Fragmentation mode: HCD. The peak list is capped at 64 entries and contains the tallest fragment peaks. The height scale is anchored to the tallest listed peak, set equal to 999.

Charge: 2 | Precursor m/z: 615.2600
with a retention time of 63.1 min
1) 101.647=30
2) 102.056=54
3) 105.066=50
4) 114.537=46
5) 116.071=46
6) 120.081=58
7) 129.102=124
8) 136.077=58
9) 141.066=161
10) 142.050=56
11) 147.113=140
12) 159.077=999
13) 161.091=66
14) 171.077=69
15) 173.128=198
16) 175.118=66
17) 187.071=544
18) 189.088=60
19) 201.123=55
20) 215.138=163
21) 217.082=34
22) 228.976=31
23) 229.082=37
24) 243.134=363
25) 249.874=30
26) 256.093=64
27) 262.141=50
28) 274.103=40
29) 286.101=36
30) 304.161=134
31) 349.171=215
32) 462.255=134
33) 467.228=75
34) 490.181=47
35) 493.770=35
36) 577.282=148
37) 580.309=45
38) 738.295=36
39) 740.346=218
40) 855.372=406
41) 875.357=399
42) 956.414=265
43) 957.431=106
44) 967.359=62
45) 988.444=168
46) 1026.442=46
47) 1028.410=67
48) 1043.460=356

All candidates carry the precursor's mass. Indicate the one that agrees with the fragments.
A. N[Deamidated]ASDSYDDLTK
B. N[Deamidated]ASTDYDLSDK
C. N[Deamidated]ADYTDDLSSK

Pick B, N[Deamidated]ASTDYDLSDK. Number of matched b and y ions: 5 for A, 12 for B and 3 for C.

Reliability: firm, 99%
What each peak is: y1 = 147.113, y2 = 262.141, y3 = 349.171, y4 = 462.255, y5 = 577.282, y6 = 740.346, y7 = 855.372, y8 = 956.414, y9 = 1043.460, b2 = 187.071, b3 = 274.103, b5 = 490.181, y1-H2O = 129.102, b3-H2O = 256.093, a2 = 159.077, internal-ST-CO = 161.091, internal-ST-H2O = 171.077, internal-LS-CO = 173.128, internal-ST = 189.088, internal-LS = 201.123, internal-TD = 217.082, Imm-Y = 136.077